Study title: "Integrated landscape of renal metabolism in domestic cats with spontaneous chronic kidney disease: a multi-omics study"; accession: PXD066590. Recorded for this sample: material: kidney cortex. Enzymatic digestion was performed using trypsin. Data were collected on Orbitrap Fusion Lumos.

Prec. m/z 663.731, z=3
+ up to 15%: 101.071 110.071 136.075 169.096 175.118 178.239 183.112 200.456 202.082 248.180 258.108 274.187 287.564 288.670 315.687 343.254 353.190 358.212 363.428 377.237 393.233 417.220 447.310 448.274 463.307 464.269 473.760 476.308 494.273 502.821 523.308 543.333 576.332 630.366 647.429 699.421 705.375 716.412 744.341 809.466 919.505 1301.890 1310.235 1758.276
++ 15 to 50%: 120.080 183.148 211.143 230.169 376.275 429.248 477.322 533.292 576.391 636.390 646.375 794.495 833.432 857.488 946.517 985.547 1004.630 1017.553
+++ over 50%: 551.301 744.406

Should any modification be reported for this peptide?
Yes, this peptide has a TMT 6/10/11-plex tag on the N-terminus and a TMT 6/10/11-plex tag on K14.

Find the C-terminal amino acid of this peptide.
That is lysine (K).

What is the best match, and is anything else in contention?
(tmt)-LAESNIQPIFAVTK(tmt)
Probability correct: 99%

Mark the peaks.
y1 at 376.275, y2 at 477.322, y3 at 576.391, y4 at 647.429, y5 at 794.495, y7 at 1004.630, y7^2 at 502.821, b1 at 343.254, b3 at 543.333, b4 at 630.366, b5 at 744.406, b6 at 857.488, b7 at 985.547, a5 at 716.412, internal PIF at 358.212, internal PIFA at 429.248, immonium Q at 101.071, immonium F at 120.080, intact tag at 230.169

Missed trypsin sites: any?
No missed sites.